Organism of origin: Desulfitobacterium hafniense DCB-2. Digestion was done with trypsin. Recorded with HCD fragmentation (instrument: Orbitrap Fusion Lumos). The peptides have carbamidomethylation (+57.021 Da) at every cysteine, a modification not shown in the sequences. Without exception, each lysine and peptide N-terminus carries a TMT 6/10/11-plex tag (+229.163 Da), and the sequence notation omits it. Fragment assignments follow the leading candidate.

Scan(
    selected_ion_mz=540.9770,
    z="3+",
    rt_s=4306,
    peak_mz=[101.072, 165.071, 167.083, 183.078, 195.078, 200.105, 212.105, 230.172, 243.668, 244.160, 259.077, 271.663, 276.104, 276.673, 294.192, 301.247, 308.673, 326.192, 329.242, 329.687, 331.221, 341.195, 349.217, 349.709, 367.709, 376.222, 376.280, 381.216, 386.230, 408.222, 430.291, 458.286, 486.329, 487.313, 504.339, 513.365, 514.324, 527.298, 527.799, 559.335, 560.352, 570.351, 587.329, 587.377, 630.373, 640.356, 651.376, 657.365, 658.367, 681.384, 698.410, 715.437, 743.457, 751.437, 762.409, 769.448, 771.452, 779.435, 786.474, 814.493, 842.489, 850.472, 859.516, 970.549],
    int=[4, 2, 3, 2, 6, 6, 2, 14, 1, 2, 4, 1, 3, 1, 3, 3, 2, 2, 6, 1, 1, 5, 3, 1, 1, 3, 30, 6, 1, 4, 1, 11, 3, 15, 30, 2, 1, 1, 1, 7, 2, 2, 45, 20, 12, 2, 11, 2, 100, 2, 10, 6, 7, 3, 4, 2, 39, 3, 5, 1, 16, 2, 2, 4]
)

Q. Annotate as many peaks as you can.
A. 376.280 y1 +K | 504.339 y2 +Q | 651.376 y3 +M[Oxidation] | 326.192 y3^2+ | 779.435 y4 +Q | 850.472 y5 +A | 329.242 b1 +V | 458.286 b2 +E | 587.329 b3 +E | 658.367 b4 +A | 771.452 b5 +I | 842.489 b6 +A | 970.549 b7 +Q | 486.329 y2-18 | 487.313 y2-17 | 244.160 y2-17^2+ | 587.377 y3-64 | 294.192 y3-64^2+ | 715.437 y4-64 | 762.409 y4-17 | 786.474 y5-64 | 640.356 b4-18 | 301.247 a1 | 430.291 a2 | 559.335 a3 | 630.373 a4 | 743.457 a5 | 814.493 a6 | 200.105 AQ internal | 276.104 QM[Oxidation] internal | 101.072 immonium Q | 230.172 cleaved tag

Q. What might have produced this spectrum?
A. VEEAIAQM[Oxidation]QK
Chance of being right: 99%

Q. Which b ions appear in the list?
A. b1, b2, b3, b4, b5, b6 and b7.

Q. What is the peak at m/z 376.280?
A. The peak at m/z 376.280 is y1: the last residue (K), charge 1+.

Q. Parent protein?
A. Methyl-accepting chemotaxis sensory transducer (Dhaf_3136, B8G098), residues 463 to 472.